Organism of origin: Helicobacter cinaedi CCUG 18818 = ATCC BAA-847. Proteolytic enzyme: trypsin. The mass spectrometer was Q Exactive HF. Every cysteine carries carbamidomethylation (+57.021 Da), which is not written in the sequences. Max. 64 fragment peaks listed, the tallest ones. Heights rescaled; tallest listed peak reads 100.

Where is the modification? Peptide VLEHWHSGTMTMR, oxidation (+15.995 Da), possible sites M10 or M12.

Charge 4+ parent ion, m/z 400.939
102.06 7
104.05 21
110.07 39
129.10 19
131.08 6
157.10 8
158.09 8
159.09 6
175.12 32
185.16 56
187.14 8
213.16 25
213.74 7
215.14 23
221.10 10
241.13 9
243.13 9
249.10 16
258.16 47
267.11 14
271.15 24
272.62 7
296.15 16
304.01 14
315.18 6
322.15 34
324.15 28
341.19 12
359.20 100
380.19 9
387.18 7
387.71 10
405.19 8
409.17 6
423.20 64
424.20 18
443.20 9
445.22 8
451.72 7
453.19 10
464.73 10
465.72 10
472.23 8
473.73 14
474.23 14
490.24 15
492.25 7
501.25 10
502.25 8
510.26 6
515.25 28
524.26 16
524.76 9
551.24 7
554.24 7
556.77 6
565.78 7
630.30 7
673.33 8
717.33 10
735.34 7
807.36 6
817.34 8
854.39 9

Supporting ion data: y2 at 322.15 and y3 at 423.20. Fit: M12, not M10. The peptide is VLEHWHSGTMTM[Oxidation]R, with the modification on M12.

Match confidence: firm
Ions assigned: {"y3-64": 359.20, "y3": 423.20, "a2": 185.16, "y2-64": 258.16, "immonium H": 110.07, "y2": 322.15, "y1": 175.12, "b9-18^2+": 515.25, "b2": 213.16, "immonium M": 104.05, "b9^2+": 524.26, "y4-64": 490.24, "b8^2+ isotope": 474.23, "b8^2+": 473.73, "b8-18^2+": 464.73, "internal EHW": 453.19, "internal LEH": 380.19, "y1-17": 158.09, "y3-18": 405.19, "b7^2+": 445.22, "y7-64": 735.34, "immonium E": 102.06, "y4": 554.24, "immonium W": 159.09}